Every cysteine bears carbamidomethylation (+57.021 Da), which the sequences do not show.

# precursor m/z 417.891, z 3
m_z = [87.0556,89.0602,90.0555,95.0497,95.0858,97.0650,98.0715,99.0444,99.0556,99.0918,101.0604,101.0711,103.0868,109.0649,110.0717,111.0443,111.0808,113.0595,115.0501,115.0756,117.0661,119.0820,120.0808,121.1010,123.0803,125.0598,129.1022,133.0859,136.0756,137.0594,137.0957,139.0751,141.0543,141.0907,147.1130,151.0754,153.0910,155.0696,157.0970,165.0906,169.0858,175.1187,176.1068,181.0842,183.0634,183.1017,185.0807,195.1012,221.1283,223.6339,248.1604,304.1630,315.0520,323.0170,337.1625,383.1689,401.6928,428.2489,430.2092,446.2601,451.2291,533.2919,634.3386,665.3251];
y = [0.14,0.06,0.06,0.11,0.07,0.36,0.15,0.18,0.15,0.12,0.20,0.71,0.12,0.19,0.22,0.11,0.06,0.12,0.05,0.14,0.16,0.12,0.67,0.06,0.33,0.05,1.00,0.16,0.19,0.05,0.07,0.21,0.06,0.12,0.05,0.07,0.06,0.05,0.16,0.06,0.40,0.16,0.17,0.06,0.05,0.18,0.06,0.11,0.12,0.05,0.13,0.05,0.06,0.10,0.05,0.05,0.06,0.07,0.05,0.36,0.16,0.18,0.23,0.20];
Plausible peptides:
* GVFTNVTSPTTK (confidence 99%)
Cleavages seen: 7 of 11
Measured neutral mass: 1250.651 Da
Peak annotations: 87.0556 is Imm-N, 120.0808 is Imm-F, 129.1022 is a(2), 147.1130 is y(1), 157.0970 is b(2), 223.6339 is y(4)^2, 248.1604 is y(2), 304.1630 is b(3), 428.2489 is y(4)-H2O, 446.2601 is y(4), 533.2919 is y(5), 634.3386 is y(6)

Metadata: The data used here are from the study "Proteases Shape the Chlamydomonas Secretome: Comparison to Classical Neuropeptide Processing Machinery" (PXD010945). This sample is of Chlamydomonas reinhardtii origin. Recorded for this sample: material: soluble secretome of mating gametes; extract: SDS-PAGE gel slice, tryptic digest. Peptides were produced with trypsin as the protease. Acquisition instrument: Orbitrap Fusion.